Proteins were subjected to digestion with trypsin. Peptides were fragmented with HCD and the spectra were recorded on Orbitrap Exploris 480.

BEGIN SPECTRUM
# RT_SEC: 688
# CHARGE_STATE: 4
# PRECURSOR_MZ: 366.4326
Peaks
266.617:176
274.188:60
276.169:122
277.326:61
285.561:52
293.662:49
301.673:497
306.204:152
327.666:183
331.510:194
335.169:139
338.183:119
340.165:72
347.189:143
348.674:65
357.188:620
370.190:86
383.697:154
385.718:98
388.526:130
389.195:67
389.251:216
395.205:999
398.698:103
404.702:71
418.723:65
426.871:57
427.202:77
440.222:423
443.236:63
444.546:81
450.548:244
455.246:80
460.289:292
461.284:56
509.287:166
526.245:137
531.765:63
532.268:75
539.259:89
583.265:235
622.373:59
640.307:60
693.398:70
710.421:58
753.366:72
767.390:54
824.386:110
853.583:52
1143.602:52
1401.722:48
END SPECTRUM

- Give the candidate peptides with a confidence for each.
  {"LADTHKDVGMGYR": "high, 99%"}

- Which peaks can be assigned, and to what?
  338.183 y2, 395.205 y3, 526.245 y4, 583.265 y5, 531.765 y9^2, 388.526 y10^3, 426.871 y11^3, 450.548 y12^3, 427.202 y11^3 13C, 532.268 y9^2 13C